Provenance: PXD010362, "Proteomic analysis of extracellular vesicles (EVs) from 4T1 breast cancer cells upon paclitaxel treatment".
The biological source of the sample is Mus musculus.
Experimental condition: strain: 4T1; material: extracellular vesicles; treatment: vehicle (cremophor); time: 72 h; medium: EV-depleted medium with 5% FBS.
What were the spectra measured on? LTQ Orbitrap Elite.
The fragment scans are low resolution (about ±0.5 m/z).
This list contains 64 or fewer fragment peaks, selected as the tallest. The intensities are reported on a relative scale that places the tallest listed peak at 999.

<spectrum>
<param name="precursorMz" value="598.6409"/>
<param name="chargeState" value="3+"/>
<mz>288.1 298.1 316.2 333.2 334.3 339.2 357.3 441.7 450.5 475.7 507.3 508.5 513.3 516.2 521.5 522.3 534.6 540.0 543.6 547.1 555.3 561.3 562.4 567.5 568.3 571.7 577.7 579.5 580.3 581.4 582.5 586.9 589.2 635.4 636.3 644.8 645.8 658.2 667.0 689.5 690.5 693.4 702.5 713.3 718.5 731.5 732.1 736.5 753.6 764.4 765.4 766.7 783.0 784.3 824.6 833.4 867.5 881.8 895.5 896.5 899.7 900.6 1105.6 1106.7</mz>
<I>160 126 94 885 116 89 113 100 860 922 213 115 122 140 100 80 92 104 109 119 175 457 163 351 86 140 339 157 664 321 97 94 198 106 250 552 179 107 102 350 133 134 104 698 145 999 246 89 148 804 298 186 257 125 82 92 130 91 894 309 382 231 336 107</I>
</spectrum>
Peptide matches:
1. (-17.03)-C(+57.02)LIHEGAMPIKVEWK	very high, 99%
Modified residues: ammonia loss on the N-terminus and carbamidomethylation on C1
Elemental formula: C82H128N20O21S2
Error: +0.2 ppm
Bond coverage: 11 of 14
Residues whose order the peaks leave open: C1-I3, P9-I10
Interpreted peaks: y2 at 333.2 | y7++ at 450.5 | y12+++ at 475.7 | b4 at 507.3 | y8++ at 516.2 | y4 at 561.3 | y4 isotope at 562.4 | y10++ at 580.3 | b5 at 636.3 | y11++ at 644.8 | b12++ at 667.0 | y5 at 689.5 | y5 isotope at 690.5 | b6 at 693.4 | y12++ at 713.3 | b13++ at 731.5 | b7 at 764.4 | b7 isotope at 765.4 | b14++ at 824.6 | b8 at 895.5 | b8 isotope at 896.5 | y7 at 899.7 | y7 isotope at 900.6 | b10 at 1105.6 | b10 isotope at 1106.7